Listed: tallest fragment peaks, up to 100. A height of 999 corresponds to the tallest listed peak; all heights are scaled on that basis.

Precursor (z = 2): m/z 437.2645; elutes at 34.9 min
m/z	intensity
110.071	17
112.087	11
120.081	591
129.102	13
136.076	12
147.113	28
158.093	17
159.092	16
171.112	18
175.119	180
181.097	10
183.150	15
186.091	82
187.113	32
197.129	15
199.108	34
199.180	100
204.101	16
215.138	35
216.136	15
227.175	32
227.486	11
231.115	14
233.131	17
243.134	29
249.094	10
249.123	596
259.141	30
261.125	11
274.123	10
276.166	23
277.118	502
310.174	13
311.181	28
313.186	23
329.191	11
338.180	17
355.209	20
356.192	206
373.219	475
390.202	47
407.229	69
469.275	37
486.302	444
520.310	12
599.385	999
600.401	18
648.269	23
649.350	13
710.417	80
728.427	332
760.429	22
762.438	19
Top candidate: LC[Carbamidomethyl]LQVLK (confidence 0.50) / IEKVQTR (confidence 0.05)
Different peptides fit this precursor.
Neutral mass: 872.514 Da
What each peak is for the first candidate:
  129.102 y1-H2O
  147.113 y1
  274.123 b2
  600.401 y5
  760.429 y6

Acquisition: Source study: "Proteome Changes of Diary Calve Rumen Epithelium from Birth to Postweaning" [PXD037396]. Sample source (organism): Bos taurus. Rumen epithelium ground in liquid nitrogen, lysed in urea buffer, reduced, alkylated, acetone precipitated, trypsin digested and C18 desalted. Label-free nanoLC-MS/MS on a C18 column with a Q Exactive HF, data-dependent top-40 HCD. Recorded for this sample: strain: Holstein; material: rumen epithelium. Proteolysis: trypsin. Tandem mass spectra were obtained on Q Exactive HF by means of HCD fragmentation.